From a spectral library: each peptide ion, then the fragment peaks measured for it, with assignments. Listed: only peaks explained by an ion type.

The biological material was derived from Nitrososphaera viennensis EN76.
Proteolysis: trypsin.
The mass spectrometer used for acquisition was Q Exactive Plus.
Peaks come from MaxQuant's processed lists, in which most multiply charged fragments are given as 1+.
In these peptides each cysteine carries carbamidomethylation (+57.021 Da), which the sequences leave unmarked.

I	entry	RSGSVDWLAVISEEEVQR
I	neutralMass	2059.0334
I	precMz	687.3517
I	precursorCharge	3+
   mass/charge       Relative     Annotation
--------------------------------------------
       143.118             21 internal-AV-CO
       159.092             22     W immonium
       171.113              6    internal-AV
       175.119             19             y1
       201.122              3    internal-IS
       303.178              5             y2
       402.249             11             y3
       451.229             15           b8++
       486.750             14           b9++
       531.289             12             y4
       602.287             18             b6
       660.328             17             y5
       788.368             85             b7
       876.407            100             y7
       901.455             26             b8
       972.488             77             b9
       989.491             50             y8
      1043.560              6            a10
      1071.563             38            b10
      1088.556             14             y9
      1159.586             20            y10
How sure: 99%